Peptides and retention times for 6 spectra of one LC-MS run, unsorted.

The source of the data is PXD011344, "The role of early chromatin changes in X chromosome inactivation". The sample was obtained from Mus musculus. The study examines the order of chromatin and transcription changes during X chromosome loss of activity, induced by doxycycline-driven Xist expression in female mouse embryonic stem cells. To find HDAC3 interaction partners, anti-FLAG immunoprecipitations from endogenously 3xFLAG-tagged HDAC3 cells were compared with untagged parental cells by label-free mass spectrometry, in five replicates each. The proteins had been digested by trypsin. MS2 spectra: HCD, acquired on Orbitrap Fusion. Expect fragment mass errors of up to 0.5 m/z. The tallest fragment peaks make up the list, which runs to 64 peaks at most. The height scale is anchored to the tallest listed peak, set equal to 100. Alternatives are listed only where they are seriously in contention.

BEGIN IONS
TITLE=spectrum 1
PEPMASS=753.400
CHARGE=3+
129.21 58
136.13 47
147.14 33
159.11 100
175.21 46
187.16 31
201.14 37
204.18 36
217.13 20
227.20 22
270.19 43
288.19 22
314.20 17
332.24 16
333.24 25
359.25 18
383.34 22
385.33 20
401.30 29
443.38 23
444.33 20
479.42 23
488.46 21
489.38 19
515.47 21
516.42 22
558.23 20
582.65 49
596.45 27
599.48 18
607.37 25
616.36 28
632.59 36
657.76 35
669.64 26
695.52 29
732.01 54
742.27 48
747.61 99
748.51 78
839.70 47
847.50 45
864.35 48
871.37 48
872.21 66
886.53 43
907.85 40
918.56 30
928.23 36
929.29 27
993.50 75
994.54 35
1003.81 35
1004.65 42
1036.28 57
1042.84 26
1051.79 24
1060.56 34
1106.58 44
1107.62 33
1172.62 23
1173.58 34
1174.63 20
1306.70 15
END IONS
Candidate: SAERALEEAVATGTLNLSNRR [secure, 99%]
Assignments: 175.21 [y1 +R] | 657.76 [y18(3+)] | 159.11 [b2 +SA] | 288.19 [b3 +E] | 886.53 [b8] | 479.42 [b9(2+) +A] | 864.35 [b17(2+)] | 1042.84 [b20(2+) +SNR] | 270.19 [b3-H2O] | 907.85 [b18(2+) or y17(2+)] | 747.61 [prec-H2O(3+)]
tR = 50.6 min

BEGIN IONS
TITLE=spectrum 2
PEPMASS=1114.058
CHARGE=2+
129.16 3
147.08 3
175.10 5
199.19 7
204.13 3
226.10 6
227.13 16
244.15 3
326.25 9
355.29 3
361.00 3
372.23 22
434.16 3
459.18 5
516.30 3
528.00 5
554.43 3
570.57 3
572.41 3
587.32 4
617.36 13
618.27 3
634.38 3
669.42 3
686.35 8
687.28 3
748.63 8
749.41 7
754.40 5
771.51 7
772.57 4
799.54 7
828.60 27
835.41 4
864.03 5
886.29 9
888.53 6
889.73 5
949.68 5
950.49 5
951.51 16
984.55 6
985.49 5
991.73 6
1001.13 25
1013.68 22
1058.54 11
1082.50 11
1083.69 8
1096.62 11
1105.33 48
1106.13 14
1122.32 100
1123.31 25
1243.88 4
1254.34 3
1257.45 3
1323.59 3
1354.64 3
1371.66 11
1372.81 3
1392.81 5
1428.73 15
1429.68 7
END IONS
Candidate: LIVMDNLGPEQERDTGSPQK [secure, 99%]
Assignments: 147.08 [y1 +K] | 372.23 [y3 +PQ] | 459.18 [y4 +S] | 516.30 [y5 +G] | 617.36 [y6 +T] | 888.53 [y8 +RD] | 1371.66 [y12] | 1428.73 [y13 +G] | 886.29 [y16(2+) +DNL] | 951.51 [y17(2+) +M] | 1001.13 [y18(2+) +V] | 227.13 [b2 +LI] | 326.25 [b3 +V] | 572.41 [b5 +MD] | 686.35 [b6 +N] | 799.54 [b7 +L] | 1082.50 [b10 +GPE] | 129.16 [y1-H2O] | 355.29 [y3-NH3] | 1354.64 [y12-NH3] | 554.43 [b5-H2O] | 669.42 [b6-NH3] | 199.19 [a2] | 828.60 [y15(2+) or a8] | 1105.33 [prec-H2O(2+)] | 618.27 [y6 M+1] | 687.28 [b6 M+1] | 1083.69 [b10 M+1] | 1372.81 [y12 M+1] | 1429.68 [y13 M+1]
tR = 40.7 min

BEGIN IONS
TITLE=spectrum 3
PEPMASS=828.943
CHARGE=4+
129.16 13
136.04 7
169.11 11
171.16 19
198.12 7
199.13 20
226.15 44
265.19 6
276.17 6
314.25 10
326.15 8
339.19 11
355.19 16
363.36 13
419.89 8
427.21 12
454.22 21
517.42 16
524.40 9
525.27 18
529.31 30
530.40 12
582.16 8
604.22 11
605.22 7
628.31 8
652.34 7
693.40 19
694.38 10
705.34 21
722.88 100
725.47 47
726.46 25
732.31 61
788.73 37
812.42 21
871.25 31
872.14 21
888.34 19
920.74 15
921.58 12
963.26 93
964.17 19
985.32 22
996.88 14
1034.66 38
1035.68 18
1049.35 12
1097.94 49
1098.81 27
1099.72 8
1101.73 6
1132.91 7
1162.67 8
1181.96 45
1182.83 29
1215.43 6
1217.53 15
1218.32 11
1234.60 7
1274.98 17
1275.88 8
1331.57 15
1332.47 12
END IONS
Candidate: (+42.01)-ADPTPQLDAPAPQEVSSEFKKPVLPVPSAVR [secure, 99%]
Assignments: 529.31 [y5] | 265.19 [y5(2+)] | 628.31 [y6 +V] | 725.47 [y7 +P] | 363.36 [y7(2+)] | 419.89 [y8(2+) +L] | 1034.66 [y10 +PV] | 1162.67 [y11 +K] | 582.16 [y11(2+)] | 871.25 [y16(2+)] | 920.74 [y17(2+) +V] | 985.32 [y18(2+) +E] | 1049.35 [y19(2+) +Q] | 1097.94 [y20(2+) +P] | 732.31 [y20(3+)] | 1181.96 [y22(2+) +PA] | 1217.53 [y23(2+) +A] | 1274.98 [y24(2+) +D] | 1331.57 [y25(2+) +L] | 963.26 [y27(3+) +PQ] | 996.88 [y28(3+) +T] | 326.15 [b3 +(+42.01)-ADP] | 427.21 [b4 +T] | 524.40 [b5 +P] | 652.34 [b6 +Q] | 1101.73 [b11-H2O] | 530.40 [y5 M+1] | 726.46 [y7 M+1] | 1035.68 [y10 M+1]
tR = 80.3 min

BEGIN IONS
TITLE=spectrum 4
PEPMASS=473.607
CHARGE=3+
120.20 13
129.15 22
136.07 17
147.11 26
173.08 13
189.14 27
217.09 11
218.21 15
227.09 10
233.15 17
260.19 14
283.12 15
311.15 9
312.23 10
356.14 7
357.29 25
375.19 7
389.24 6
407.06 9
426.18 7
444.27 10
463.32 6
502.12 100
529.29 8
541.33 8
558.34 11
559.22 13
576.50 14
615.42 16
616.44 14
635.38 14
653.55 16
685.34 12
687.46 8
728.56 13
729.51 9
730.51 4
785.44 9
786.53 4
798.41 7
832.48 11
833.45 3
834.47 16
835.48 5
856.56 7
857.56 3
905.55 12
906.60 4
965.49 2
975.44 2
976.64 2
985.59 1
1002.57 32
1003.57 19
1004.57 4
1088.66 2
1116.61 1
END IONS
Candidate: LSCLPAFKDLIAK [secure, 99%]
Assignments: 147.11 [y1 +K] | 218.21 [y2 +A] | 444.27 [y4 +LI] | 559.22 [y5 +D] | 687.46 [y6 +K] | 834.47 [y7 +F] | 905.55 [y8 +A] | 1002.57 [y9 +P] | 502.12 [y9(2+)] | 558.34 [y10(2+) +L] | 407.06 [y11(3+) +C] | 653.55 [y12(2+) +S] | 975.44 [b9] | 1088.66 [b10 +L] | 129.15 [y1-H2O] | 541.33 [y5-H2O] | 173.08 [a2] | 389.24 [a4] | 120.20 [Imm-F] | 835.48 [y7 M+1] | 906.60 [y8 M+1] | 1003.57 [y9 M+1]
tR = 68.0 min

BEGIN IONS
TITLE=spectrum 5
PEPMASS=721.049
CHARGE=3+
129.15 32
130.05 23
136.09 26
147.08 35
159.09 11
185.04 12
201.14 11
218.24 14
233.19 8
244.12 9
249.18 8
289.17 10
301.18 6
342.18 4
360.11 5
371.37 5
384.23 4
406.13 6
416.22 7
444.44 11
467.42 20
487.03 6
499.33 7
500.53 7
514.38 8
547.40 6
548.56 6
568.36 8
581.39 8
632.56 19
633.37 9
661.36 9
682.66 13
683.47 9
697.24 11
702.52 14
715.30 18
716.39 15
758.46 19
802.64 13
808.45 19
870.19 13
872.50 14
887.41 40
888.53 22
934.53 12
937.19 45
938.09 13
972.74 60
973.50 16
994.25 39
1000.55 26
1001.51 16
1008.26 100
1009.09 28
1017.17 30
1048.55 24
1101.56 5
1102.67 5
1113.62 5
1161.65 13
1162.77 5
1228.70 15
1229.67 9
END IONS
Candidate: YLRIPDEIIDMVREEAAK [secure, 99%]
Assignments: 147.08 [y1 +K] | 218.24 [y2 +A] | 289.17 [y3 +A] | 547.40 [y5 +EE] | 467.42 [y8(2+) +MVR] | 1048.55 [y9 +D] | 1161.65 [y10 +I] | 581.39 [y10(2+)] | 702.52 [y12(2+) +EI] | 758.46 [b6] | 887.41 [b7 +E] | 444.44 [b7(2+)] | 1000.55 [b8 +I] | 1113.62 [b9 +I] | 1228.70 [b10 +D] | 872.50 [b14(2+)] | 937.19 [b15(2+) +E] | 972.74 [b16(2+) +A] | 1008.26 [b17(2+) +A] | 129.15 [y1-H2O] | 201.14 [y2-NH3] | 416.22 [b3-NH3] | 249.18 [a2] | 715.30 [prec-H2O(3+)] | 136.09 [Imm-Y] | 888.53 [b7 M+1] | 1001.51 [b8 M+1] | 1162.77 [y10 M+1] | 1229.67 [b10 M+1]
tR = 84.8 min

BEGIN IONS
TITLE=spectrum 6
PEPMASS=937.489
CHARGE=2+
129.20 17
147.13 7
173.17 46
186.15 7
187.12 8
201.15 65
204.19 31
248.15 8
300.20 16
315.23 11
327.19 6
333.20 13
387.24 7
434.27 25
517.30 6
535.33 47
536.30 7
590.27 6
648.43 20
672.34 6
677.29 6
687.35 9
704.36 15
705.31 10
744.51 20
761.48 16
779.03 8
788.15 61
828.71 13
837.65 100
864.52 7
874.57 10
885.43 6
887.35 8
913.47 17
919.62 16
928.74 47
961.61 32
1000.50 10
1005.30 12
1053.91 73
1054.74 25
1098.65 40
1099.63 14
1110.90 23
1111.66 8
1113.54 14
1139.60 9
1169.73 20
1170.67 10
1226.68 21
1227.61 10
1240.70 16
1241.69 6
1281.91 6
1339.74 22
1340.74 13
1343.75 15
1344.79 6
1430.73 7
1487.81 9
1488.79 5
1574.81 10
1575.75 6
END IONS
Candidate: TVVSGSCAAHSLLITTEGK [secure, 99%]
Assignments: 147.13 [y1 +K] | 204.19 [y2 +G] | 333.20 [y3 +E] | 434.27 [y4 +T] | 535.33 [y5 +T] | 648.43 [y6 +I] | 761.48 [y7 +L] | 874.57 [y8 +L] | 961.61 [y9 +S] | 1098.65 [y10 +H] | 1169.73 [y11 +A] | 1240.70 [y12 +A] | 1343.75 [y13 +C] | 672.34 [y13(2+)] | 1430.73 [y14 +S] | 1487.81 [y15 +G] | 1574.81 [y16 +S] | 788.15 [y16(2+)] | 837.65 [y17(2+) +V] | 887.35 [y18(2+) +V] | 201.15 [b2 +TV] | 300.20 [b3 +V] | 387.24 [b4 +S] | 913.47 [b10] | 1000.50 [b11 +S] | 1113.54 [b12 +L] | 1226.68 [b13 +L] | 1339.74 [b14 +I] | 864.52 [b18(2+)] | 129.20 [y1-H2O] | 186.15 [y2-H2O] | 187.12 [y2-NH3] | 315.23 [y3-H2O] | 517.30 [y5-H2O] | 779.03 [y16-H2O(2+)] | 828.71 [y17-H2O(2+)] | 687.35 [b8-H2O] | 173.17 [a2] | 677.29 [a8] | 885.43 [a10] | 744.51 [y15(2+) or y7-NH3] | 928.74 [prec-H2O(2+)] | 536.30 [y5 M+1] | 1099.63 [y10 M+1] | 1170.67 [y11 M+1] | 1227.61 [b13 M+1] | 1241.69 [y12 M+1] | 1340.74 [b14 M+1] | 1344.79 [y13 M+1] | 1488.79 [y15 M+1] | 1575.75 [y16 M+1]
tR = 39.7 min